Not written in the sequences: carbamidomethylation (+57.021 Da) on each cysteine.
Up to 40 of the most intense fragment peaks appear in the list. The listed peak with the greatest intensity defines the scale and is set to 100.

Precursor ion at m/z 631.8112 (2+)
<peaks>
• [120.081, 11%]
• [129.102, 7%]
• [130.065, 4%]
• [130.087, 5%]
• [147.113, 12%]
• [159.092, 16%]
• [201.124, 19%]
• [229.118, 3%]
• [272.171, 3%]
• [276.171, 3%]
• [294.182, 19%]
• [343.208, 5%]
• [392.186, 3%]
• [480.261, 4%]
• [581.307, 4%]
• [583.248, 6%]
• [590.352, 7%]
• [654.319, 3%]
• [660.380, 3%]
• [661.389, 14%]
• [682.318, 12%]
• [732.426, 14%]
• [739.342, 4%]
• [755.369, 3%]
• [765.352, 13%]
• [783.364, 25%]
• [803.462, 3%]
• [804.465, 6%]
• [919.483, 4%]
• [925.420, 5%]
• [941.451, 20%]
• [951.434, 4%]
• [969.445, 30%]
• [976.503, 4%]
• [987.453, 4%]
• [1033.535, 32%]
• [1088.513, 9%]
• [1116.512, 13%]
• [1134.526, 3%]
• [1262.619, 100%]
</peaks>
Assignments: y1 at 147.11 | y2 at 294.18 | y3 at 480.26 | y4 at 581.31 | b5 at 583.25 | b6 at 682.32 | b7 at 783.36 | b7++ at 392.19 | b8 at 969.45 | b9 at 1116.51 | y1-H2O at 129.10 | y1-NH3 at 130.09 | y2-H2O at 276.17 | b7-H2O at 765.35 | b8-H2O at 951.43 | a6 at 654.32 | a7 at 755.37 | a8 at 941.45 | a9 at 1088.51 | parent at 1262.62 | Imm-F at 120.08 | Imm-W at 159.09
Peptide: (pyro)-QRDEAVTWFK
How sure: 0.99
Other contenders: none close
Formula: C58H83N15O17
Calculated mass: 1261.6091 Da
Bonds covered: 5 of 9
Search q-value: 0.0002
Order not fixed by the main ion series: Q1-A5

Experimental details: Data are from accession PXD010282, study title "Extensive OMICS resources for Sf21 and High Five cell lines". The study covers Spodoptera frugiperda and Trichoplusia ni. Cleavage enzyme: trypsin. Note that fragments of known charge are reported as if singly charged.